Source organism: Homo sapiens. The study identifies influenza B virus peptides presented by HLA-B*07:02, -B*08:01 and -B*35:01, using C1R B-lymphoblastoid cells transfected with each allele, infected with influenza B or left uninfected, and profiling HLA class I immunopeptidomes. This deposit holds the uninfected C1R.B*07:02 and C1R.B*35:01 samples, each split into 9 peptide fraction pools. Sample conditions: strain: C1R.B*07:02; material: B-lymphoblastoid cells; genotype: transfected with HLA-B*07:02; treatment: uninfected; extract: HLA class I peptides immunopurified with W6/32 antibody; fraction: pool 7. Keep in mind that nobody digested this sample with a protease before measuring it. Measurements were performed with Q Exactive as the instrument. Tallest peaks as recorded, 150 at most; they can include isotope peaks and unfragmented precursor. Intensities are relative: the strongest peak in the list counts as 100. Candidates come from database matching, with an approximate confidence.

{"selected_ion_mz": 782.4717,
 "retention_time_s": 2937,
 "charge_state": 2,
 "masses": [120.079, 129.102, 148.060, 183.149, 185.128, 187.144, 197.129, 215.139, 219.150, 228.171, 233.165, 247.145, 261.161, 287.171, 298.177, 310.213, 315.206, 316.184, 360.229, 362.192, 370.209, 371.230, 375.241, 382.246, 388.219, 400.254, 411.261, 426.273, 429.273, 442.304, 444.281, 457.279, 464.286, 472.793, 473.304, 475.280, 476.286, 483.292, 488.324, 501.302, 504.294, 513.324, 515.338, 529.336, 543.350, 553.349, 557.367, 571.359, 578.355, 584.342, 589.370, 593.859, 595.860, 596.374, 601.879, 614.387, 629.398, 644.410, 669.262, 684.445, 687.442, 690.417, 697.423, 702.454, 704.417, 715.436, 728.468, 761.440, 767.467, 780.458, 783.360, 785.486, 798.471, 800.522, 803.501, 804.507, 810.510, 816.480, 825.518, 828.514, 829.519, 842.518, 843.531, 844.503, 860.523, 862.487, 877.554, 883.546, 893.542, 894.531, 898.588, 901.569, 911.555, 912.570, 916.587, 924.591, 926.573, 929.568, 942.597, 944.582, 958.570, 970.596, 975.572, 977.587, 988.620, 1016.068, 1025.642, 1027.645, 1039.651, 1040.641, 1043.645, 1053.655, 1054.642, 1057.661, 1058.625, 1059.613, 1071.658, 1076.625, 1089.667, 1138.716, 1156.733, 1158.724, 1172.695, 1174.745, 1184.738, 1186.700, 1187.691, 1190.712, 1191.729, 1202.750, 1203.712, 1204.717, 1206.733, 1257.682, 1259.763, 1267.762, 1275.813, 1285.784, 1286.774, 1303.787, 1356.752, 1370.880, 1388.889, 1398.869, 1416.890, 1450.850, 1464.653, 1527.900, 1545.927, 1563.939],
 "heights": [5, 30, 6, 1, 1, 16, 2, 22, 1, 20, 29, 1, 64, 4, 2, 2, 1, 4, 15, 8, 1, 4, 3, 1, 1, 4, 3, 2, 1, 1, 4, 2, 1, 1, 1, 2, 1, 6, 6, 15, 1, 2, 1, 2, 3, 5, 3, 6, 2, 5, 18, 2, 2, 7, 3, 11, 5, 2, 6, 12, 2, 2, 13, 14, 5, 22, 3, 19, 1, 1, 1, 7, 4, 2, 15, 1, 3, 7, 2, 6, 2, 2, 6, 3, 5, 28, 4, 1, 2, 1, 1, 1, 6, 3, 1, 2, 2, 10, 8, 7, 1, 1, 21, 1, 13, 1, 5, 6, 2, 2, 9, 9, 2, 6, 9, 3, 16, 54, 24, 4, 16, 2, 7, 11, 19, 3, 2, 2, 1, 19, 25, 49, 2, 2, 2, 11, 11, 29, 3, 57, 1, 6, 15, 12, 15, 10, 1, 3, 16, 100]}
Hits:
  IFVKTLTGKTITLE (prob. 99%)
Molecular formula: C73H126N16O21
Calculated monoisotopic mass: 1562.9283 Da
Measured neutral mass: 1562.929 Da
Order taken from the database: none
Peak labels: [(120.079, "immonium F"), (148.060, "y1"), (187.144, "int(TL-CO)"), (197.129, "int(TL-H2O)"), (215.139, "int(TL)"), (219.150, "int(FV-CO)"), (228.171, "int(VK)"), (233.165, "a2"), (247.145, "int(FV)"), (261.161, "b2"), (287.171, "int(TGK)"), (298.177, "int(TLT-H2O)"), (316.184, "int(TLT)"), (360.229, "b3"), (362.192, "y3"), (375.241, "int(FVK)"), (388.219, "int(TGKT)"), (400.254, "int(LTGK)"), (429.273, "int(TITL)"), (442.304, "int(VKTL)"), (444.281, "int(KTLT)"), (475.280, "y4"), (476.286, "int(FVKT)"), (488.324, "b4"), (571.359, "b5-H2O"), (589.370, "b5"), (593.859, "y11-H2O 2+"), (601.879, "b11 2+"), (684.445, "b6-H2O"), (702.454, "b6"), (704.417, "y6"), (761.440, "y7"), (785.486, "b7-H2O"), (803.501, "b7"), (804.507, "b7 13C"), (842.518, "b8-H2O"), (860.523, "b8"), (862.487, "y8"), (975.572, "y9"), (988.620, "b9"), (1071.658, "b10-H2O"), (1076.625, "y10"), (1089.667, "b10"), (1184.738, "b11-H2O"), (1186.700, "y11-H2O"), (1202.750, "b11"), (1204.717, "y11"), (1285.784, "b12-H2O"), (1303.787, "b12"), (1388.889, "a13"), (1398.869, "b13-H2O"), (1416.890, "b13"), (1450.850, "y13"), (1563.939, "prec")]